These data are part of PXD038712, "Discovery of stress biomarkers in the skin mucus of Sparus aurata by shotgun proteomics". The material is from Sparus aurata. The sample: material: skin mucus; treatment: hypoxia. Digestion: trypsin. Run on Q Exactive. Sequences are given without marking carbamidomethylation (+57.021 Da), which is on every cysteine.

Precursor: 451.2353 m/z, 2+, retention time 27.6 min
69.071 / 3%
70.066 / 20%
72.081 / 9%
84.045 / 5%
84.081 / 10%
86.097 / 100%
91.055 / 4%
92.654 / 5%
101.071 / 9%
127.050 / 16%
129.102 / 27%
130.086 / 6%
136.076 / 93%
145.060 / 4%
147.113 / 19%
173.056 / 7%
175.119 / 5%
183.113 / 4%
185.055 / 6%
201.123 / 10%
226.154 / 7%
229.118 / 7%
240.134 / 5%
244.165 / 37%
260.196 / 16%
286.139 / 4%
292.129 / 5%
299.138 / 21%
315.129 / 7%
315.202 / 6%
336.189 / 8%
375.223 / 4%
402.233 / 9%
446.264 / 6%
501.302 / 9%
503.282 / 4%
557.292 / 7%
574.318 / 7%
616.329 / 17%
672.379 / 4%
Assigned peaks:
- 147.113: y1
- 244.165: y2
- 315.202: y3
- 402.233: y4
- 501.302: y5
- 616.329: y6
- 173.056: b2
- 286.139: b3
- 129.102: y1-H2O
- 130.086: y1-NH3
- 226.154: y2-H2O
- 145.060: a2
- 201.123: internal DI-CO
- 229.118: internal DI
- 70.066: P immonium
- 72.081: V immonium
- 84.081: K-NH3 immonium
- 86.097: L/I immonium
Suggested sequence: GDIDVSAPK
Estimated confidence: 99%
Next best: nothing close
Theoretical neutral mass: 900.4553 Da | Precursor mass error: +0.9 ppm | Cleavages seen: 7 of 8 | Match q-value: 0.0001 | Measured neutral mass: 900.456 Da | Residues whose order the peaks leave open: G1-D2